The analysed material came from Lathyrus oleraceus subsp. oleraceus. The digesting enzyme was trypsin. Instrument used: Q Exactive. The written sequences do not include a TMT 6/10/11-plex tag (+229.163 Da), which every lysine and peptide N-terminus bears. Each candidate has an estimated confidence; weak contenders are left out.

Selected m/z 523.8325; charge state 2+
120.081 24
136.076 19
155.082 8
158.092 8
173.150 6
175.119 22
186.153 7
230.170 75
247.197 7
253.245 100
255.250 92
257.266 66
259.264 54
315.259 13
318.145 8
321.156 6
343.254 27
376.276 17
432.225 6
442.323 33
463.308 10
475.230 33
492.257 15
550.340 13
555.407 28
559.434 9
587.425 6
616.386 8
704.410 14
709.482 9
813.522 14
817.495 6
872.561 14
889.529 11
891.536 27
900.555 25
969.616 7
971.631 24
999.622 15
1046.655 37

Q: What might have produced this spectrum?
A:
#1 IVLPGYR (confidence 98%)

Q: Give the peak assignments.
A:
| m/z | ion |
|---|---|
| 175.12 | y1 |
| 492.26 | y4 |
| 704.41 | y6 |
| 343.25 | b1 |
| 442.32 | b2 |
| 555.41 | b3 |
| 709.48 | b5 |
| 158.09 | y1-NH3 |
| 321.16 | y2-NH3 |
| 475.23 | y4-NH3 |
| 315.26 | a1 |
| 1046.66 | precursor |
| 318.15 | internal PGY |
| 136.08 | imm(Y) |
| 230.17 | intact tag |

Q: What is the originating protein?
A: Signal peptidase complex subunit 3 (KIW84_055731, A0A9D4WYY2, Pisum sativum), residues 155 to 161.

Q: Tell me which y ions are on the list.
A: y1, y4 and y6.

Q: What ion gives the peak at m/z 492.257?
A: The ion y4 gives the peak at m/z 492.257; it corresponds to the last 4 residues (PGYR), charge 1+.

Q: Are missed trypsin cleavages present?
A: None.